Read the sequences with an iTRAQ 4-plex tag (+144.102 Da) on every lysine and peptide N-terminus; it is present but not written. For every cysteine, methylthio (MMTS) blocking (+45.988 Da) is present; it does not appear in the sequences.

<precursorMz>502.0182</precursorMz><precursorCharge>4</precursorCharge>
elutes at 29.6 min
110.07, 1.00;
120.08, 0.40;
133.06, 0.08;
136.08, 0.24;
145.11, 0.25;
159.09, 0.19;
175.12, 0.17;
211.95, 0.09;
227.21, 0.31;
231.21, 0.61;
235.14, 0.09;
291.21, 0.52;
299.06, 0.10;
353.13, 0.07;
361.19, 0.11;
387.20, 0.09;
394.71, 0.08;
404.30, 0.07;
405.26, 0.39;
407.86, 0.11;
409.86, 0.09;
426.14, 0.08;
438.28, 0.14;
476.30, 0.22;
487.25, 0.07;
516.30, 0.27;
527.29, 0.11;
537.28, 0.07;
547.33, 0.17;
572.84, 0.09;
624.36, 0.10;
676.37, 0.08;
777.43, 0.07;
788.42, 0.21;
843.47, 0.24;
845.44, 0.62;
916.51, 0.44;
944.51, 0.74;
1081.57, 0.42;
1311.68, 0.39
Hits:
1. RVSWDGVHFTEAANK: 0.99
Modified residues: only the fixed ones; Monoisotopic mass: 2004.0421 Da; Mass error: +0.8 ppm; Matched intensity: 66%; Order taken from the database: R1-D5
Fragment annotation: {"imm(H)": 110.07, "imm(F)": 120.08, "whole tag": 145.11, "imm(W)": 159.09, "y1": 291.21, "b8+++": 361.19, "b5++": 394.71, "y2": 405.26, "y3": 476.30, "y4": 547.33, "y5": 676.37, "y6": 777.43, "b5": 788.42, "b6": 845.44, "a7": 916.51, "b7": 944.51, "b8": 1081.57, "b10-H2O": 1311.68}

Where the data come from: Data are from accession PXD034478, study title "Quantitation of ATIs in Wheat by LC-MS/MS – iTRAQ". Species listed for the study: Triticum aestivum and Triticum turgidum subsp. durum. Conditions of this sample: material: wholemeal flour (grain); extract: total extractable protein (50% 1-propanol, Tris-HCl, DTT), tryptic peptides; itraq mix: control cultivar (114, 116) and ATI-silenced line (115, 117). The peptides come from proteins digested with trypsin. Instrument for these spectra: Q Exactive HF.